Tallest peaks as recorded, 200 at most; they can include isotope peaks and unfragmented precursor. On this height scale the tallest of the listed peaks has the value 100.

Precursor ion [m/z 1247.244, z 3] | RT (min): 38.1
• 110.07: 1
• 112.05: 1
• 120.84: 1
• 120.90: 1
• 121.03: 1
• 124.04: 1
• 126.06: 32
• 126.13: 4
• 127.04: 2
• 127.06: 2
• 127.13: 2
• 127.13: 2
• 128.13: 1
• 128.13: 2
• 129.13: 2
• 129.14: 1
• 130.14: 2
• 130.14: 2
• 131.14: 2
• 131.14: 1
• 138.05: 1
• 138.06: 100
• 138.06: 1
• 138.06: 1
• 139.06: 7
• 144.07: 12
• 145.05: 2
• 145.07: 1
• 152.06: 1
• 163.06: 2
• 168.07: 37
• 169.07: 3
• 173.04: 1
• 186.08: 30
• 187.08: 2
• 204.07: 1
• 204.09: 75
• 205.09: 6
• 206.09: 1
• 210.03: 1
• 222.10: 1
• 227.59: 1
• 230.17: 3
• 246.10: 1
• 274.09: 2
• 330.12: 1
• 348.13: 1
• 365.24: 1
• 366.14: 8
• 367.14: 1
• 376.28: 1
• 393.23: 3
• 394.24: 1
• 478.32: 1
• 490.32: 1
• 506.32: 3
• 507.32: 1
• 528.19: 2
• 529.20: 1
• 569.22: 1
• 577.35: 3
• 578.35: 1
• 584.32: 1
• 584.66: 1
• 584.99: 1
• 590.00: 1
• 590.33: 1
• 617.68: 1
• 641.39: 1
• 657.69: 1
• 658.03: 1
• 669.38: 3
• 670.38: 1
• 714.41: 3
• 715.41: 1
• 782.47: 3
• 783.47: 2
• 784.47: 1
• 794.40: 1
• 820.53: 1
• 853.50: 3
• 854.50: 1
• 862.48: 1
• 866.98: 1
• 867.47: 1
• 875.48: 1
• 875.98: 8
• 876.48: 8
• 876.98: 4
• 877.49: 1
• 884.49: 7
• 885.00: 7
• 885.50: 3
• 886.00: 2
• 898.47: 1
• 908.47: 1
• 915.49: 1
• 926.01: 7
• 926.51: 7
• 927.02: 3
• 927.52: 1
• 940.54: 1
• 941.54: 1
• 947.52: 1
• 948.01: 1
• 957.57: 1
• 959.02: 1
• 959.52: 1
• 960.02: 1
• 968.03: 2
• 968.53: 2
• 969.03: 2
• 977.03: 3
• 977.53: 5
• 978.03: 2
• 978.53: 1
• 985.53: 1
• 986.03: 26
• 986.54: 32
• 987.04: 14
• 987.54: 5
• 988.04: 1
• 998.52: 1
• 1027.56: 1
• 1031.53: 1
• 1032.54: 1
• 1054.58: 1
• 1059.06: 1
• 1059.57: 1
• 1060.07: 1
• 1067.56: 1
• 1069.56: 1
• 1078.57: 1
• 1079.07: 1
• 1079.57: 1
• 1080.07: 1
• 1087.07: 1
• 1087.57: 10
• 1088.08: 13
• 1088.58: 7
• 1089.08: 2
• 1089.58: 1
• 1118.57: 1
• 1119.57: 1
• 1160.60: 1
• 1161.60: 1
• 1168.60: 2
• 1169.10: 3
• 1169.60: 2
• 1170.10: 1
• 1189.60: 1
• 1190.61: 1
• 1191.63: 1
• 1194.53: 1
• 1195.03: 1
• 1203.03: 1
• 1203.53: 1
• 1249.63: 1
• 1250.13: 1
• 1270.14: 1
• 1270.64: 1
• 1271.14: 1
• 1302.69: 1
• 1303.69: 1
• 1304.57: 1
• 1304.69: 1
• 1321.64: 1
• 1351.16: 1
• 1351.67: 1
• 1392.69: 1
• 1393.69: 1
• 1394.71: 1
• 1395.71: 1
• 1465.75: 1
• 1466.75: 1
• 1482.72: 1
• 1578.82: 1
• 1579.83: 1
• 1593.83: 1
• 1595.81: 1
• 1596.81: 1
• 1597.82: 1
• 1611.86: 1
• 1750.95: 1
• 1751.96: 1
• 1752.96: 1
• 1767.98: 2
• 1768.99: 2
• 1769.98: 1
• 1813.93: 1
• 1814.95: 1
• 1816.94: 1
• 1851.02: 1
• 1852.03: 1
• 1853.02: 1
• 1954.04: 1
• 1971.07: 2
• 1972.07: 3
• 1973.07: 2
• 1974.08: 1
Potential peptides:
1. [TMT6plex]-YLYLASNHSNK[TMT6plex] carrying about 1972 Da of N-glycan of unsettled composition (confidence 0.90)
Measured neutral mass: 3738.710 Da
Fragment assignments: 126.13 (reporter ion), 127.13 (reporter ion), 127.13 (reporter ion), 128.13 (reporter ion), 128.13 (reporter ion), 129.13 (reporter ion), 129.14 (reporter ion), 130.14 (reporter ion), 130.14 (reporter ion), 131.14 (reporter ion), 131.14 (reporter ion), 138.06 (oxonium HexNAc fragment), 139.06 (oxonium HexNAc fragment+i), 144.07 (oxonium HexNAc fragment), 145.07 (oxonium HexNAc fragment+i), 168.07 (oxonium HexNAc-2H2O), 169.07 (oxonium HexNAc-2H2O+i), 186.08 (oxonium HexNAc-H2O), 187.08 (oxonium HexNAc-H2O+i), 204.09 (oxonium HexNAc), 205.09 (oxonium HexNAc+i), 206.09 (oxonium HexNAc+2i), 230.17 (intact tag), 366.14 (oxonium HexHexNAc), 367.14 (oxonium HexHexNAc+i), 376.28 (y1), 393.23 (b1), 394.24 (b1+i), 490.32 (y2), 506.32 (b2), 507.32 (b2+i), 528.19 (oxonium Hex2HexNAc), 529.20 (oxonium Hex2HexNAc+i), 577.35 (y3), 578.35 (y3+i), 669.38 (b3), 670.38 (b3+i), 714.41 (y4), 715.41 (y4+i), 782.47 (b4), 783.47 (b4+i), 784.47 (b4+2i), 853.50 (b5), 854.50 (b5+i), 884.49 (Y0^2), 885.00 (Y0^2+i), 885.50 (Y0^2+2i), 886.00 (Y0^2+3i), 986.03 (Y1^2), 986.54 (Y1^2+i), 987.04 (Y1^2+2i), 987.54 (Y1^2+3i), 1087.57 (Y2^2), 1088.08 (Y2^2+i), 1088.58 (Y2^2+2i), 1089.08 (Y2^2+3i), 1168.60 (Y3^2), 1169.10 (Y3^2+i), 1169.60 (Y3^2+2i), 1170.10 (Y3^2+3i), 1767.98 (Y0), 1768.99 (Y0+i), 1769.98 (Y0+2i), 1971.07 (Y1), 1972.07 (Y1+i), 1973.07 (Y1+2i), 1974.08 (Y1+3i)

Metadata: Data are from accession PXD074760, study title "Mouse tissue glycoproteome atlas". Species of origin: Mus musculus. Sample details: strain: C57BL/6N; material: small intestine; extract: glycopeptide enriched (ZIC-HILIC); sex: 5 male and 5 female mice plus pooled reference in one TMT set. Protease for the digest: trypsin. MS/MS on Orbitrap Exploris 240, fragmentation by HCD.